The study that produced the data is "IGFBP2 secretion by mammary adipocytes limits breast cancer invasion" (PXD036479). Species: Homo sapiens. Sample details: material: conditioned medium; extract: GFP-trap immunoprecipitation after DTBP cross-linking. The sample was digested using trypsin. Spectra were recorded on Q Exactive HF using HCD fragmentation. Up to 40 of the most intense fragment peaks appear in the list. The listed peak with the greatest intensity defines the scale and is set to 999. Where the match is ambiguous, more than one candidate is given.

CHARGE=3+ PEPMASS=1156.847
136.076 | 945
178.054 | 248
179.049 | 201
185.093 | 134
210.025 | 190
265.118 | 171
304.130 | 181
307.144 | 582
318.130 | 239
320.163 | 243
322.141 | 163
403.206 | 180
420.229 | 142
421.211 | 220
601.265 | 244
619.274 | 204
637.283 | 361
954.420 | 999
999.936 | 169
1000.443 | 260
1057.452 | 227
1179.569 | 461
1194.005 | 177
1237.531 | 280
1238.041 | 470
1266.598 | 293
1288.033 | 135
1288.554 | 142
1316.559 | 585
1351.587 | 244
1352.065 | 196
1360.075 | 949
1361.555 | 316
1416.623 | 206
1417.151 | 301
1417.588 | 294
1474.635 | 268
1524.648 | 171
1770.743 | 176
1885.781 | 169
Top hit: VGYTTDISGTSC(+57.02)IDLDEC(+57.02)SQSPKPC(+57.02)NYIC(+57.02)K
ID confidence: very high
Mods: carbamidomethylation on C12, carbamidomethylation on C18, carbamidomethylation on C25 and carbamidomethylation on C29 | Formula: C143H226N38O54S4 | Calculated monoisotopic mass: 3467.4989 Da | Taxon: Homo sapiens
Fragment ions:
  136.076 immonium Y
  185.093 internal SP
  265.118 internal YT
  304.130 internal GYT-H2O
  307.144 y2
  318.130 internal TTD
  320.163 b3
  322.141 internal GYT
  403.206 y3-NH3
  420.229 y3
  421.211 b4
  619.274 b6-H2O
  637.283 b6
  954.420 y7
  999.936 y16^2
  1000.443 y16^2 isotope
  1057.452 y17^2
  1179.569 y9
  1194.005 y19^2
  1237.531 y20^2
  1238.041 y20^2 isotope
  1266.598 y10
  1288.033 y21^2
  1316.559 y22^2
  1351.587 y23-NH3^2
  1360.075 y23^2
  1416.623 y24^2
  1524.648 y26^2
  1770.743 y14
  1885.781 y15